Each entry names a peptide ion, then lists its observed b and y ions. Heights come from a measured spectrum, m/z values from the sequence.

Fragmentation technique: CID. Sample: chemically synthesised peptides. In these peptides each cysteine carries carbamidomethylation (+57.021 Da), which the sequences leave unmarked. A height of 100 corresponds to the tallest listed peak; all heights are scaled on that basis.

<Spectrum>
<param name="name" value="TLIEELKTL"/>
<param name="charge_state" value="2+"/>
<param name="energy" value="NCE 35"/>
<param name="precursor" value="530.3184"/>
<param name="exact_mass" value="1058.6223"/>
<data>
<pt mz="215.139" h="48.0" assignment="b2"/>
<pt mz="233.150" h="40.0" assignment="y2"/>
<pt mz="328.223" h="16.0" assignment="b3"/>
<pt mz="361.245" h="23.0" assignment="y3"/>
<pt mz="414.247" h="7.0" assignment="b7++"/>
<pt mz="423.253" h="37.0" assignment="y7++"/>
<pt mz="457.266" h="10.0" assignment="b4"/>
<pt mz="464.771" h="12.0" assignment="b8++"/>
<pt mz="474.329" h="14.0" assignment="y4"/>
<pt mz="479.795" h="1.0" assignment="y8++"/>
<pt mz="586.308" h="11.0" assignment="b5"/>
<pt mz="603.371" h="20.0" assignment="y5"/>
<pt mz="699.392" h="39.0" assignment="b6"/>
<pt mz="732.414" h="57.0" assignment="y6"/>
<pt mz="827.487" h="56.0" assignment="b7"/>
<pt mz="845.498" h="100.0" assignment="y7"/>
<pt mz="928.535" h="30.0" assignment="b8"/>
</data>
</Spectrum>

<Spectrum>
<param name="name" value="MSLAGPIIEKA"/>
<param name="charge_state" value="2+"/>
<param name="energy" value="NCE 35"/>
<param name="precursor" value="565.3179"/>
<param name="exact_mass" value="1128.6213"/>
<data>
<pt mz="218.150" h="11.0" assignment="y2"/>
<pt mz="219.080" h="25.0" assignment="b2"/>
<pt mz="332.164" h="30.0" assignment="b3"/>
<pt mz="347.193" h="18.0" assignment="y3"/>
<pt mz="399.740" h="2.0" assignment="y8++"/>
<pt mz="403.201" h="22.0" assignment="b4"/>
<pt mz="460.277" h="28.0" assignment="y4"/>
<pt mz="499.798" h="5.0" assignment="y10++"/>
<pt mz="520.794" h="70.0" assignment="b10++"/>
<pt mz="557.275" h="17.0" assignment="b6"/>
<pt mz="573.361" h="1.0" assignment="y5"/>
<pt mz="670.413" h="39.0" assignment="y6"/>
<pt mz="727.435" h="77.0" assignment="y7"/>
<pt mz="783.443" h="33.0" assignment="b8"/>
<pt mz="798.472" h="78.0" assignment="y8"/>
<pt mz="911.556" h="100.0" assignment="y9"/>
<pt mz="912.486" h="78.0" assignment="b9"/>
<pt mz="998.588" h="4.0" assignment="y10"/>
</data>
</Spectrum>

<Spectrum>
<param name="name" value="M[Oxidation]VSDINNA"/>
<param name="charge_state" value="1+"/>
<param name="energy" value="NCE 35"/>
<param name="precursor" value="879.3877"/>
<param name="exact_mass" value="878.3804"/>
<data>
<pt mz="318.141" h="6.4" assignment="y3"/>
<pt mz="334.143" h="6.4" assignment="b3"/>
<pt mz="431.225" h="10.6" assignment="y4"/>
<pt mz="449.170" h="34.0" assignment="b4"/>
<pt mz="546.252" h="14.9" assignment="y5"/>
<pt mz="562.254" h="100.0" assignment="b5"/>
<pt mz="633.284" h="36.2" assignment="y6"/>
<pt mz="676.297" h="57.5" assignment="b6"/>
<pt mz="790.340" h="57.5" assignment="b7"/>
</data>
</Spectrum>